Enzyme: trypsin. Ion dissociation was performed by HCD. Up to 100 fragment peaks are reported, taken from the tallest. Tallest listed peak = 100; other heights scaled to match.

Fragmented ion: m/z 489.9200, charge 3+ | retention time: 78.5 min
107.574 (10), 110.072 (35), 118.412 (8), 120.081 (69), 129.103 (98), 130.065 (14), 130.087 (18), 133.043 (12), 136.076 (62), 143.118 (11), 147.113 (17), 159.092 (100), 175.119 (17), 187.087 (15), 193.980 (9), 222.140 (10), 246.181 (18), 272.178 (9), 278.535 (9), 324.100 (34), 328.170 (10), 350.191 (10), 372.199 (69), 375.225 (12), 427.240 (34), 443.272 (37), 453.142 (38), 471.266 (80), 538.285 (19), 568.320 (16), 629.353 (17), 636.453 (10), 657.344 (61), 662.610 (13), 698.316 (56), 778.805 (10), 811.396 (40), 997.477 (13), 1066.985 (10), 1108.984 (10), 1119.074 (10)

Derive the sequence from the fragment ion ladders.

Precursor m/z 489.9200 at 3+ works out to 1466.738 Da neutral mass.

y ladder, starting at 19.018 for water plus a proton, read from the C-terminus:
y1 147.113: +128.095 = K
y2 246.181: +99.068 = V
y3 375.225: +129.044 = E
y4 538.285: +163.060 = Y
y5 698.316: +160.031 = C(+57.02)
y6 811.396: +113.080 = L/I
y7 997.477: +186.081 = W
The gap from the last y ion to the whole peptide (MH+) is 470.27, which corresponds to a stretch that the mass alone does not identify

b series | from N-terminus | start H+ (1.007):
b ion 372.199: +371.192 = a stretch that the mass alone does not identify
b ion 471.266: +99.067 = V
b ion 657.344: +186.078 = W

That gives (371.192 Da)VWLC[Carbamidomethyl]YEVK; these steps do not settle the rest. Leu and Ile weigh the same, so both are written L.

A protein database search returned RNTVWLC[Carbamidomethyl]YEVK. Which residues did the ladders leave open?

371.192 Da is RNT, whose residues add up to 371.192.
Calculated mass 1466.734 Da; observed 1466.738 Da.

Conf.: high
Fragment matches: 159.092 W immonium, 129.103 y1-H2O, 471.266 b4, 372.199 b3, 136.076 Y immonium, 657.344 b5, 698.316 y5, 811.396 y6, 453.142 int C[Carbamidomethyl]YE, 443.272 a4, 324.100 int C[Carbamidomethyl]Y, 538.285 y4, 246.181 y2, 130.087 y1-NH3, 629.353 a5, 147.113 y1, 997.477 y7, 133.043 C(cam) immonium, 375.225 y3